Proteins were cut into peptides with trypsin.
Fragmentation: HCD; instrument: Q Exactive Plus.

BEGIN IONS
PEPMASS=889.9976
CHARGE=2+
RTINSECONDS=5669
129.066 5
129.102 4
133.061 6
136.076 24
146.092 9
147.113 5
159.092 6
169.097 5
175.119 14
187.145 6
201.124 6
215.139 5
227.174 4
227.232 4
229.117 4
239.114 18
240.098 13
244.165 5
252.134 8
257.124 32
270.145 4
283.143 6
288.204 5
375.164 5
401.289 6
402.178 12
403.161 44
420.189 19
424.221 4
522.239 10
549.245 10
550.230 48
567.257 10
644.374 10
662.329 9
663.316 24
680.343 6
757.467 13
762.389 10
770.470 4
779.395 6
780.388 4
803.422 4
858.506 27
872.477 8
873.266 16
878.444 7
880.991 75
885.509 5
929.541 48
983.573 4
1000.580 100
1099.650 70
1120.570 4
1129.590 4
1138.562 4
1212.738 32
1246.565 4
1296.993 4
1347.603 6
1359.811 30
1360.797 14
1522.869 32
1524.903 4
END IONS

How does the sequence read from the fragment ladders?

Converting the precursor at m/z 889.9976 (2+) to neutral mass gives 1777.981 Da.

Take water plus a proton (19.018) as the start and read the y series from the C-terminus:
y1 175.119: +156.101 = R
y2 288.204: +113.085 = L/I
y3 401.289: +113.085 = L/I
y5 644.374: +243.085 = a gap consistent with D + Q, or E + N, or G + W
y7 858.506: +214.132 = a gap consistent with L/I + T
y8 929.541: +71.035 = A
y9 1000.580: +71.039 = A
y10 1099.650: +99.070 = V
y11 1212.738: +113.088 = L/I
y12 1359.811: +147.073 = F
y13 1522.869: +163.058 = Y
From: last y ion; to: whole peptide (MH+); difference: 256.12 = a gap consistent with Q + Q

b series, read from the N-terminus, beginning at a proton (1.007):
b2 257.124: +256.117 = a gap consistent with Q + Q
b3 420.189: +163.065 = Y
b4 567.257: +147.068 = F
b5 680.343: +113.086 = L/I

What the steps support is {256.117}YFLVAA{214.132}{243.085}LLR; they leave the rest open. L is written for L/I.

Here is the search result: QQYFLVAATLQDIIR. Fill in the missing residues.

256.117 = QQ (calculated 256.117)
214.132 = TL (calculated 214.132)
243.085 = QD (calculated 243.086)
The peptide's calculated mass is 1777.973 Da.

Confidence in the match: secure
Matched peaks: immonium Y (136.076), y1 (175.119), TL-CO internal (187.145), DI-CO internal (201.124), TL internal (215.139), II internal (227.174), DI internal (229.117), b2-H2O (239.114), b2-NH3 (240.098), b2 (257.124), y2 (288.204), y3 (401.289), b3-H2O (402.178), b3-NH3 (403.161), b3 (420.189), YFL internal (424.221), b4-H2O (549.245), b4-NH3 (550.230), b4 (567.257), y5 (644.374), b5-H2O (662.329), b5-NH3 (663.316), b5 (680.343), b6-NH3 (762.389), y7 (858.506), p-H2O(2+) (880.991), y8 (929.541), y9 (1000.580), y10 (1099.650), y11 (1212.738), y12 (1359.811), y13 (1522.869)